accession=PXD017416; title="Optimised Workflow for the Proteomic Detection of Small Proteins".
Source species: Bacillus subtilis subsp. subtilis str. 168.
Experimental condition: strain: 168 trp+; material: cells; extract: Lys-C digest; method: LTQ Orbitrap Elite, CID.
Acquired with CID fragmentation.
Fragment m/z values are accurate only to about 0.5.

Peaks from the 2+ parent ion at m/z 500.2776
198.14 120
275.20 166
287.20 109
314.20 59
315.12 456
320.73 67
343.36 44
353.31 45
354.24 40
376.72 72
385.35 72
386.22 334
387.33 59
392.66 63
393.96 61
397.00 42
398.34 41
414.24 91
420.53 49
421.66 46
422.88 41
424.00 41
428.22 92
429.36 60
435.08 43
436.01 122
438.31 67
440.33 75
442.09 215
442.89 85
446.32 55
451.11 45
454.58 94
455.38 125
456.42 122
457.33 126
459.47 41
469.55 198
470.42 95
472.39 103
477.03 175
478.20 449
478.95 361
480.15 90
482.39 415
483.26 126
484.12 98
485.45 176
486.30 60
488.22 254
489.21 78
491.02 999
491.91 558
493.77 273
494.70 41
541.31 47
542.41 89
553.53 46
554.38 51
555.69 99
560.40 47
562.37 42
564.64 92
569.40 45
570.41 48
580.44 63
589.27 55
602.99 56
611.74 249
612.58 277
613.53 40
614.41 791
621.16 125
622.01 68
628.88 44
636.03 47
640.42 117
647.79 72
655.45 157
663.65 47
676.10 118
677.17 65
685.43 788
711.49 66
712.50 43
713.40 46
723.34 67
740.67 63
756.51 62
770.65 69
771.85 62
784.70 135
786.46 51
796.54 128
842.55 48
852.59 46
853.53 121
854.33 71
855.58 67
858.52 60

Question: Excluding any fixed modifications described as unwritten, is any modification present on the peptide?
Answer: Yes, it has carbamylation on the N-terminus.

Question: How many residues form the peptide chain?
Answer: The peptide is 9 residues long.

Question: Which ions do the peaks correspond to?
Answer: 614.41 [y5] | 685.43 [y6] | 855.58 [y8] | 315.12 [b3] | 386.22 [b4] | 853.53 [b8] | 198.14 [b2-H2O] | 723.34 [b7-NH3] | 287.20 [a3] | 491.02 [prec-H2O++] | 387.33 [b4 M+1]

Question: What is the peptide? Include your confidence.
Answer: [Carbamyl]-TAVAPEQIK
Estimated confidence: 0.90
Close rivals: none